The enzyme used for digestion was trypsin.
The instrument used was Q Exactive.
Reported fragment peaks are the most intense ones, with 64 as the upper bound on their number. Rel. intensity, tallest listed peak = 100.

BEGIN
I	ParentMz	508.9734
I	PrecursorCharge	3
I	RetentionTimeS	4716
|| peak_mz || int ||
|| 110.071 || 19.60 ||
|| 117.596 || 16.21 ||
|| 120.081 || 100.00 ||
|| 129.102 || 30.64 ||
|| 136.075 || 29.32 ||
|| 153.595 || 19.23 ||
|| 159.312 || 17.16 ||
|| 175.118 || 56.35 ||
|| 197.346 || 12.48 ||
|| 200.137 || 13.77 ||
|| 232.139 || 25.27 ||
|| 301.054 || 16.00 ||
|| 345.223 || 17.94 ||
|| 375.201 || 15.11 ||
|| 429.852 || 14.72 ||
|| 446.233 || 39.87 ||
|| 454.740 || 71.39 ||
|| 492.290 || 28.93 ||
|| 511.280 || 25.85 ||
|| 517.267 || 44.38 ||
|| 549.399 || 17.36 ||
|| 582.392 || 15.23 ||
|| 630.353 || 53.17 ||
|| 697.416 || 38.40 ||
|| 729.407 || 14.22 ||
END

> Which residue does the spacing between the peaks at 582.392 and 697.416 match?
Here the gap is 115.024, a match for aspartate (D) with its residue mass of 115.027.

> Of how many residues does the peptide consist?
Its length is 15 residues.

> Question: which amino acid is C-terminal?
Arginine (R)

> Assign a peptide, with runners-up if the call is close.
KLVGLADVVIAAAER (99%)

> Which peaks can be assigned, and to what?
175.118 → y1
375.201 → y3
446.233 → y4
517.267 → y5
630.353 → y6
729.407 → y7
582.392 → b6
697.416 → b7

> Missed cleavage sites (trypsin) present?
Yes, 1; the enzyme did not cut after K1.

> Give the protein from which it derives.
Type 2 DNA topoisomerase 6 subunit A (top6A, A0A0K2GCU4), residues 14 to 28.

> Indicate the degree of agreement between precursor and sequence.
Using the theoretical m/z of 508.9751, one obtains an error of -3.4 ppm.